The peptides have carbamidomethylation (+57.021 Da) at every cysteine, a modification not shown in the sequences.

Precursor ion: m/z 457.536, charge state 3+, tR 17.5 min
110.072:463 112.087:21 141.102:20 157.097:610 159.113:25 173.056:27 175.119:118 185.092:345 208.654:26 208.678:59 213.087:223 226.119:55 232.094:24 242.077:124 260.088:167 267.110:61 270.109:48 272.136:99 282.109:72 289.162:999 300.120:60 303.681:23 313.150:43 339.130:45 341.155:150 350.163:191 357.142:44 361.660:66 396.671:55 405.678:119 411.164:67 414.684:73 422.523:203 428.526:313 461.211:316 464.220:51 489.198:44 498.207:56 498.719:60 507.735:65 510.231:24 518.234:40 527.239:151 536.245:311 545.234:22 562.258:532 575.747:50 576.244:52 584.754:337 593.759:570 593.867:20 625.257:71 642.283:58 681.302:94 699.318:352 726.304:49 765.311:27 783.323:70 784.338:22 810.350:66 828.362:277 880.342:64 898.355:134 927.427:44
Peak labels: 175.12 (y1), 289.16 (y2), 461.21 (y4), 562.26 (y5), 699.32 (y6), 350.16 (y6++), 828.36 (y7), 414.68 (y7++), 927.43 (y8), 464.22 (y8++), 507.74 (y9++), 536.25 (y10++), 593.76 (y11++), 642.28 (y12++), 428.53 (y12+++), 185.09 (b2), 300.12 (b3), 357.14 (b4), 272.14 (y2-NH3), 545.23 (y5-NH3), 681.30 (y6-H2O), 341.16 (y6-H2O++), 810.35 (y7-H2O), 405.68 (y7-H2O++), 527.24 (y10-H2O++), 584.75 (y11-H2O++), 282.11 (b3-H2O), 339.13 (b4-H2O), 157.10 (a2), 173.06 (int. DG), 213.09 (int. PD), 242.08 (int. DGS-H2O), 260.09 (int. DGS), 267.11 (int. EH), 270.11 (int. PDG), 411.16 (int. HTGD), 110.07 (H immonium), 112.09 (R-NH3 immonium)
Call: SPDGSVEHTGDNR
Probability: 99%
Modified residues: none; Chemical formula: C53H83N19O24; Share of listed intensity explained: 85%; Backbone bonds with an ion: 11 of 12; Observed mass: 1369.586 Da

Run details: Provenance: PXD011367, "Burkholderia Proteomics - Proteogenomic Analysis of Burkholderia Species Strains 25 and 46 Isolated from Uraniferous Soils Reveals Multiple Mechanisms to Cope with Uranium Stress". The sample was prepared from Burkholderia sp. H5.7(2011). The protein sample was treated with trypsin for digestion. Analysis was carried out on Q Exactive.